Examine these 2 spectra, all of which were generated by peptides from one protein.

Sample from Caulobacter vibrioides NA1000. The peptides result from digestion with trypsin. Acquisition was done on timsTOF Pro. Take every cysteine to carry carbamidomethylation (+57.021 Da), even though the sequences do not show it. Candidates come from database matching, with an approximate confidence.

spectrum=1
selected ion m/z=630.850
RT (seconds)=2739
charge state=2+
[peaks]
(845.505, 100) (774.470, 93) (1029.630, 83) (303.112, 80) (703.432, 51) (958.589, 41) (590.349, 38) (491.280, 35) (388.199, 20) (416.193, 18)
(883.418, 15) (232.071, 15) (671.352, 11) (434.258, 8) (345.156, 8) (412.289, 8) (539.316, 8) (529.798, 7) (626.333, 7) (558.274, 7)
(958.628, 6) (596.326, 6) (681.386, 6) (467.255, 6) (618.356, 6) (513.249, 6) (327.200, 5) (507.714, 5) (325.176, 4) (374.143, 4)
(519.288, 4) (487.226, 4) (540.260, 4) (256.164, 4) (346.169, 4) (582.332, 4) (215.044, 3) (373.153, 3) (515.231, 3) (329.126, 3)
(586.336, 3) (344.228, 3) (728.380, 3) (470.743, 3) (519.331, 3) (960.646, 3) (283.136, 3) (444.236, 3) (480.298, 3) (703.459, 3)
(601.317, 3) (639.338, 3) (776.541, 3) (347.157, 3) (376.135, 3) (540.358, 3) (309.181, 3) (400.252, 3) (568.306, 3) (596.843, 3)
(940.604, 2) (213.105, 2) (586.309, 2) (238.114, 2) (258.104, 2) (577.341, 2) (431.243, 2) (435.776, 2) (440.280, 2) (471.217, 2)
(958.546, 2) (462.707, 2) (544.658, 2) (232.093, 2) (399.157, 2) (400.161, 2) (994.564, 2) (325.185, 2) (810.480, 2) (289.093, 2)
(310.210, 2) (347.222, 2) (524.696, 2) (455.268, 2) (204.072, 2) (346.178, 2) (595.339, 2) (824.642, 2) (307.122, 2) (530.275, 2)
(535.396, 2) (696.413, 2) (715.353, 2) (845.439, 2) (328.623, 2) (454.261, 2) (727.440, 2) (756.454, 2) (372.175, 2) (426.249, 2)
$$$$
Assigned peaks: 347.222 (y3); 434.258 (y4); 491.280 (y5); 590.349 (y6); 703.432 (y7); 774.470 (y8); 845.505 (y9); 958.589 (y10); 1029.630 (y11); 595.339 (y12++); 232.071 (b2); 303.112 (b3); 416.193 (b4); 487.226 (b5); 558.274 (b6); 671.352 (b7); 756.454 (y8-H2O); 586.336 (y12-H2O++); 540.260 (b6-H2O); 388.199 (a4); 530.275 (a6); 232.093 (internal-GSS); 256.164 (internal-ALA); 327.200 (internal-ALAA); 345.156 (internal-CAL)
First choice: ACALAALVGSSLK
Estimated probability: 0.99
Other contenders: none

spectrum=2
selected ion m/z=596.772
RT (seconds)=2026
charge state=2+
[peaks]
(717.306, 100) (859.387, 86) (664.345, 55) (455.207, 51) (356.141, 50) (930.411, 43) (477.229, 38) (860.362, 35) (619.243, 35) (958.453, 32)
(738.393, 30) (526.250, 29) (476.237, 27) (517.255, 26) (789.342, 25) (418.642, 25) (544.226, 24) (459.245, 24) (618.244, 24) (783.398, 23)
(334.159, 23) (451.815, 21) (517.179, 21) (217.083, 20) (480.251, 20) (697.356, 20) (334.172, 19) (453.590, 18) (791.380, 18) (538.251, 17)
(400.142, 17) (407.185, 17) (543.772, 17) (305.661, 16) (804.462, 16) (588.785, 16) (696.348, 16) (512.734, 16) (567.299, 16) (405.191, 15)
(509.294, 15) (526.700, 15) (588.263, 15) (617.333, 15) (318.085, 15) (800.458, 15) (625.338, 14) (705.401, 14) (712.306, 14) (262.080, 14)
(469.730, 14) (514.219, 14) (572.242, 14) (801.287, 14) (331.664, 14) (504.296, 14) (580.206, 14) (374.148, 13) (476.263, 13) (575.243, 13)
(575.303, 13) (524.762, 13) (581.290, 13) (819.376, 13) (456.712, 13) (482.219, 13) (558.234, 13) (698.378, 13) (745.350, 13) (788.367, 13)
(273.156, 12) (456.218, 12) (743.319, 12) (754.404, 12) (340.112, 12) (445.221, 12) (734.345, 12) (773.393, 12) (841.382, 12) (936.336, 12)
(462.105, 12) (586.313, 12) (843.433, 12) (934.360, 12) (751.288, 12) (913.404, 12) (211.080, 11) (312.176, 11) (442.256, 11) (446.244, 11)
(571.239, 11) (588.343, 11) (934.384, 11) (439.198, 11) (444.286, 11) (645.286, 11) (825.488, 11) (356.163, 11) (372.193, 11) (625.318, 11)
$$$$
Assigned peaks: 334.159 (y3); 405.191 (y4); 476.237 (y5); 575.303 (y6); 618.244 (b5); 717.306 (b6); 859.387 (b8); 958.453 (b9); 217.083 (y2-H2O); 841.382 (b8-H2O); 588.263 (precursor-NH3++)
First choice: FDPEEVAAVSE
Estimated probability: 0.98
Other contenders: none

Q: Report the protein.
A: 33 kDa chaperonin (hslO, B8GYL6).

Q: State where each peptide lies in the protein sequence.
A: ACALAALVGSSLK (56-68), FDPEEVAAVSE (102-112).

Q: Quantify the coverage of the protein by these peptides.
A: 24 out of 302 residues (8%).